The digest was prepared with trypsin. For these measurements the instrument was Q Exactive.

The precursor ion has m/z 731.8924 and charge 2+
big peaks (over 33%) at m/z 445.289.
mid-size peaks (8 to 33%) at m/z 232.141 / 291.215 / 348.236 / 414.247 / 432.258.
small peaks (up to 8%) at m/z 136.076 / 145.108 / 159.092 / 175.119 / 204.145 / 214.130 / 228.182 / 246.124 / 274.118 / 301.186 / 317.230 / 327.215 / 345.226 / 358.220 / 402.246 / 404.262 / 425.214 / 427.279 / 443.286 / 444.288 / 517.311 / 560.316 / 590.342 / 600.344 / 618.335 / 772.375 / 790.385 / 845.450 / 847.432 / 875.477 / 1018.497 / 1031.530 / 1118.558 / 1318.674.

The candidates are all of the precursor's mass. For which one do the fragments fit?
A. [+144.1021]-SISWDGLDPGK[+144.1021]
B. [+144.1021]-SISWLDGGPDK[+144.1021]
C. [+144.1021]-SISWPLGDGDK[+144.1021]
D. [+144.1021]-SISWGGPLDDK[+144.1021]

[+144.1021]-SISWDGLDPGK[+144.1021], candidate A.

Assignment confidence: firm
Explained peaks: y1+ 291.215; y2+ 348.236; y3+ 445.289; y4+ 560.316; y7+ 845.450; y8+ 1031.530; y9+ 1118.558; b1+ 232.141; b2+ 345.226; b3+ 432.258; b4+ 618.335; b6+ 790.385; b8+ 1018.497; y3-H2O+ 427.279; b2-H2O+ 327.215; b3-H2O+ 414.247; b6-H2O+ 772.375; a1+ 204.145; a2+ 317.230; a3+ 404.262; a4+ 590.342; internal SW-CO 246.124; internal SW 274.118; imm W 159.092; tag ion 145.108